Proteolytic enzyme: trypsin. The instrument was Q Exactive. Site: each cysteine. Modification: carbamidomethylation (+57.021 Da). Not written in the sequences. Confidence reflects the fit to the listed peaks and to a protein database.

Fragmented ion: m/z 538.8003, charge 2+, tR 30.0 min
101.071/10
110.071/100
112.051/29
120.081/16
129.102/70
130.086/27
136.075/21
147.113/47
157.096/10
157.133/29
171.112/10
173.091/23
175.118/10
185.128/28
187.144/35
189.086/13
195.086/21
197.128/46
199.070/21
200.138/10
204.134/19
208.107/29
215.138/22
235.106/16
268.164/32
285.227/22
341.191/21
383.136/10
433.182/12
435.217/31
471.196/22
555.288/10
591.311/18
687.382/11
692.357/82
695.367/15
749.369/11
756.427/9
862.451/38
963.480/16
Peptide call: LTAVTGVSGSGK (confident)
Modified residues: none | Molecular formula: C45H81N13O17 | Calculated monoisotopic mass: 1075.5873 Da | Error: -1.2 ppm | Share of listed intensity explained: 46% | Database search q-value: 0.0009 | Residues the ladder does not order: L1-T2, A3-V4, G6-V7, S8-S10
Assigned peaks: y1-H2O 129.102 | y1-NH3 130.086 | y1 147.113 | a2 187.144 | b2-H2O 197.128 | y2 204.134 | b2 215.138 | b3-H2O 268.164 | y5 435.217 | y7 591.311 | y8 692.357 | y10 862.451